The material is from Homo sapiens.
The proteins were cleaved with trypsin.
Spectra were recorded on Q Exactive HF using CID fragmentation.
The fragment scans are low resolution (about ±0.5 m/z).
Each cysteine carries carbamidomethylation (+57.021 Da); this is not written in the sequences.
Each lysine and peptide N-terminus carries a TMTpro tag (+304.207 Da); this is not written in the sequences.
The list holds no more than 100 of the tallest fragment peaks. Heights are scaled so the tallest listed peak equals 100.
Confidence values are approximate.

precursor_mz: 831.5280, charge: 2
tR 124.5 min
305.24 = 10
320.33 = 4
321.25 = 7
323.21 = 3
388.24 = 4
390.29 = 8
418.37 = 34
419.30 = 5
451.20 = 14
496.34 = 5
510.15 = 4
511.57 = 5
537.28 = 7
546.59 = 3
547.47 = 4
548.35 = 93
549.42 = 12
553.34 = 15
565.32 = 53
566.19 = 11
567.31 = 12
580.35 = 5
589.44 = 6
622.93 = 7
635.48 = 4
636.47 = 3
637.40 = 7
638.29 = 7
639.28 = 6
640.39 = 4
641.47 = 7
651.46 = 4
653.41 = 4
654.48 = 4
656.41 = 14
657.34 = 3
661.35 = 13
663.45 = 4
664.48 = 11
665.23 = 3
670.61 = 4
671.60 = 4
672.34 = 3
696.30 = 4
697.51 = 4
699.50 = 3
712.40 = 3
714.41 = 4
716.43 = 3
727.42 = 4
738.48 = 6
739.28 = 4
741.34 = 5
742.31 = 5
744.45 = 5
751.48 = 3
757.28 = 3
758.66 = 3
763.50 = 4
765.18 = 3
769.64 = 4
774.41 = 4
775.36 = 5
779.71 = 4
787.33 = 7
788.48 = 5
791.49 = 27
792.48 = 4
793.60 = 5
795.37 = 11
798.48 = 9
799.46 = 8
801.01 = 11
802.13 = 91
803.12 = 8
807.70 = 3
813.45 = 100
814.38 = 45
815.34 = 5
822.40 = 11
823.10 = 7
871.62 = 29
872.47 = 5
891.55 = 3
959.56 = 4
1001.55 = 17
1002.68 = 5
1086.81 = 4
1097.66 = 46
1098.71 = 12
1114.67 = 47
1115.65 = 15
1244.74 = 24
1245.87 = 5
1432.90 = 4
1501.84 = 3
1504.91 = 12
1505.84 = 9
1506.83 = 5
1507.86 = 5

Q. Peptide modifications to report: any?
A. No, none.

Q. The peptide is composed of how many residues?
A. It contains 9 residues.

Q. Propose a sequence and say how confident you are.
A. LFPEPLLPK (0.99)

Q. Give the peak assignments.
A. 390.29 (a1) | 418.37 (b1) | 419.30 (b1 M+1) | 451.20 (y1) | 537.28 (a2) | 548.35 (y2) | 549.42 (y2 M+1) | 565.32 (b2) | 566.19 (b2 M+1) | 661.35 (y3) | 763.50 (a4) | 791.49 (b4) | 792.48 (b4 M+1) | 822.40 (prec-H2O 2+) | 871.62 (y5) | 872.47 (y5 M+1) | 1001.55 (b6) | 1002.68 (b6 M+1) | 1097.66 (y7) | 1098.71 (y7 M+1) | 1114.67 (b7) | 1115.65 (b7 M+1) | 1244.74 (y8) | 1245.87 (y8 M+1)

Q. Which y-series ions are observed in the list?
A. y1, y2, y3, y5, y7 and y8.

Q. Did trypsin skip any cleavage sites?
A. No, none.

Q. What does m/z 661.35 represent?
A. The identity of the m/z 661.35 peak is y3: the last 3 residues (LPK), charge 1+.